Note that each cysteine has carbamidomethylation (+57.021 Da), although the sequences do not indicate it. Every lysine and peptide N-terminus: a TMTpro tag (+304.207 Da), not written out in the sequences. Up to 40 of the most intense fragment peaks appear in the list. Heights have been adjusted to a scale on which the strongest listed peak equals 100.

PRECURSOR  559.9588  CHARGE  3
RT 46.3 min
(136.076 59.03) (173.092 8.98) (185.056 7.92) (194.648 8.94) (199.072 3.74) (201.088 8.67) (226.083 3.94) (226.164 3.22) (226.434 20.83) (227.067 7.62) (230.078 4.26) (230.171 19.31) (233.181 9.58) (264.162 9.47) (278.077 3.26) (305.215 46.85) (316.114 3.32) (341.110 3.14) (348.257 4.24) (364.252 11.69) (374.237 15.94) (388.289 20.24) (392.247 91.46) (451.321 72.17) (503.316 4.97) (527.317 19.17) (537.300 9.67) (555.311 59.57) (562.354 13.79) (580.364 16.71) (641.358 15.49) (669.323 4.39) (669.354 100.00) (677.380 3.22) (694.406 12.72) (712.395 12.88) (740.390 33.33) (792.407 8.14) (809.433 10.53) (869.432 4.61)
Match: SYNAEDNEK (secure, 99%)
Monoisotopic mass: 1676.8503 Da
Explained intensity: 81%
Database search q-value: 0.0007
Neutral mass: 1676.855 Da
Peak annotations: 669.354 (b3), 392.247 (b1), 451.321 (y1), 555.311 (b2), 136.076 (Imm-Y), 305.215 (intact tag), 740.390 (b4), 527.317 (a2), 580.364 (y2), 641.358 (a3), 562.354 (y2-H2O), 712.395 (a4), 694.406 (y3), 364.252 (a1), 809.433 (y4), 537.300 (b2-H2O), 173.092 (internal AE-CO), 201.088 (internal AE), 792.407 (y4-NH3), 869.432 (b5), 230.078 (internal DN), 316.114 (internal AED), 226.164 (y1++), 677.380 (y3-NH3)

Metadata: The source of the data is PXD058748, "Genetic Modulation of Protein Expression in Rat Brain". Species of origin: Rattus norvegicus. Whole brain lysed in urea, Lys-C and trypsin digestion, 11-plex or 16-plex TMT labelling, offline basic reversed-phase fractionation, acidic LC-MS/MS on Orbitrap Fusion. Sample conditions: material: whole brain. Peptides were generated by digestion with trypsin. Instrument: Orbitrap Fusion, HCD.